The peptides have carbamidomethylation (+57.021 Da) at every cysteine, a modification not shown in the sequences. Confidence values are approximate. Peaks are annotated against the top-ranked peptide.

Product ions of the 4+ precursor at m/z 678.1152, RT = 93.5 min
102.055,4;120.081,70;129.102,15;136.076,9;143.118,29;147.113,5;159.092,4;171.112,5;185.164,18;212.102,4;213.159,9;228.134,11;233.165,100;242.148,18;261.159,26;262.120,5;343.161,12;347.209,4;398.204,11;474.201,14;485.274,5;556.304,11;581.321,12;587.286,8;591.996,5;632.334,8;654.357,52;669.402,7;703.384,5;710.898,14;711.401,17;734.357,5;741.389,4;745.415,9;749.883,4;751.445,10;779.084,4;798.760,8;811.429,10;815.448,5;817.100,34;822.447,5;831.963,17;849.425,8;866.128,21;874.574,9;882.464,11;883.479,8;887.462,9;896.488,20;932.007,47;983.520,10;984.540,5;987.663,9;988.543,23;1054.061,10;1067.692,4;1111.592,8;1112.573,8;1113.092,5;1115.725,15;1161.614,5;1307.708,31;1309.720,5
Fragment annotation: 745.415 y7, 711.401 y13^2, 831.963 y15^2, 896.488 y16^2, 932.007 y17^2, 988.543 y18^2, 1054.061 y19^2, 1111.592 y20^2, 741.389 y20^3, 779.084 y21^3, 817.100 y23^3, 866.128 y24^3, 261.159 b2, 734.357 b7, 1307.708 y12-17, 654.357 y12-17^2, 849.425 b16-17^2, 233.165 a2, 143.118 internal-GL-28, 171.112 internal-GL, 228.134 internal-LN, 343.161 internal-GGLD, 102.055 imm E, 120.081 imm F
ID: IFGGLDMLAEKLPN(+0.98)LTHLNLSGNKL (prob. 0.80)

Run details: Taxonomy: Homo sapiens. Experimental condition: extract: K-GG peptide immunoprecipitation; dose: 10 mg protein input. The method of fragmentation was HCD.